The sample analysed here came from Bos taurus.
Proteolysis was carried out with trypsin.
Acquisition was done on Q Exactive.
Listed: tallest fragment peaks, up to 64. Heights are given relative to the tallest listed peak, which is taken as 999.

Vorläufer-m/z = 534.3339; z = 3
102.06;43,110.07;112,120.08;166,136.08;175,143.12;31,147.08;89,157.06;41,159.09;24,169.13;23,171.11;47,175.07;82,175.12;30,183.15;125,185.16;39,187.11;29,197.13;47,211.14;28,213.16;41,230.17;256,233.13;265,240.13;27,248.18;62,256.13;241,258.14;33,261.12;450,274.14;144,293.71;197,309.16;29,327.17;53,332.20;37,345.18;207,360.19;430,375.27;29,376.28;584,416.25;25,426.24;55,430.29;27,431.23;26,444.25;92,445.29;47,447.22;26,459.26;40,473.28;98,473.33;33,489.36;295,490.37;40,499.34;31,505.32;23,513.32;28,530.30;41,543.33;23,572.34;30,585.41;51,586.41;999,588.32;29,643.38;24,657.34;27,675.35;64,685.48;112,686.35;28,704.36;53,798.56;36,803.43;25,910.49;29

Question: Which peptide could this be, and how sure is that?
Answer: SSVAVPYVIVPLK[+229.1629]
Reliability: firm
Close rivals: -

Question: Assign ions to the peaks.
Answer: y3+ 586.41; y1+ 376.28; internal PY 261.12; internal VPY 360.19; y2+ 489.36; internal PY-CO 233.13; tag ion 230.17; b3-H2O+ 256.13; b4+ 345.18; y3++ 293.71; imm. Y 136.08; b3+ 274.14; internal PL-CO 183.15; y4+ 685.48; internal PYVI 473.28; b5+ 444.25; a2+ 147.08; b2+ 175.07; b5-H2O+ 426.24; b4-H2O+ 327.17; b7+ 704.36; internal VA 171.11; internal VP 197.13; b2-H2O+ 157.06; internal VI 213.16; internal VPYV 459.26; internal VI-CO 185.16; y5+ 798.56; internal SVA 258.14; internal VA-CO 143.12; internal PYVIV 572.34; internal SV 187.11; internal PL 211.14; b7-H2O+ 686.35; internal SVA-H2O 240.13; internal AVPY 431.23; a5+ 416.25; b8+ 803.43; internal VP-CO 169.13; y12+++ 505.32